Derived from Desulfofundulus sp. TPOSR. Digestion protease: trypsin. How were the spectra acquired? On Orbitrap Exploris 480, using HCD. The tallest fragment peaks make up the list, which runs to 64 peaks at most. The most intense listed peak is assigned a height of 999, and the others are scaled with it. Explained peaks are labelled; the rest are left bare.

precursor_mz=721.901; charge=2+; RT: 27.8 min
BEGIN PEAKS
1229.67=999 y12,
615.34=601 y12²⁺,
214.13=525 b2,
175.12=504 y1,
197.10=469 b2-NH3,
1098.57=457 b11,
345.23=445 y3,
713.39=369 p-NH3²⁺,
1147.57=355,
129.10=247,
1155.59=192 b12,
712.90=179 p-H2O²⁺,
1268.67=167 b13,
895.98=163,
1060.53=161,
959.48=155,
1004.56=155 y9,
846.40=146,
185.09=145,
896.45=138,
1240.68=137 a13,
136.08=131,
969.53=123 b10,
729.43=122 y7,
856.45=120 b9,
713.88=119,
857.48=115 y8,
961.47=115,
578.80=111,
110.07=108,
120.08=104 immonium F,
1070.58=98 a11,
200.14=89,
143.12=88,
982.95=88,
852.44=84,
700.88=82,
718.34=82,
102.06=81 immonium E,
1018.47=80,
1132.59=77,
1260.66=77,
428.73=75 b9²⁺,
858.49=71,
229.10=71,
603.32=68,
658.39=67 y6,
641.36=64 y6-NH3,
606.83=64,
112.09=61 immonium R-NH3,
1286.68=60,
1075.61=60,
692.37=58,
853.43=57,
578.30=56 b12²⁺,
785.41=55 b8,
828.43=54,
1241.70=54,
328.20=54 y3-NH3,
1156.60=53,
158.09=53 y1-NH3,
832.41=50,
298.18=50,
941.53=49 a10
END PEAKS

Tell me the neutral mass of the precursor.
Using (m/z − 1.00728) × 2, the mass is 1441.787 Da.

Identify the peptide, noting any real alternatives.
GRPGAFQAALEGIR (prob. 99%)
Probable second peptide in the scan: SPLSTLQDAEVER [z=2] - 185.09 is b2 | 298.18 is b3 | 603.32 is y5 | 718.34 is y6 | 846.40 is y7 | 959.48 is y8 | 1060.53 is y9 | 1147.57 is y10 | 1260.66 is y11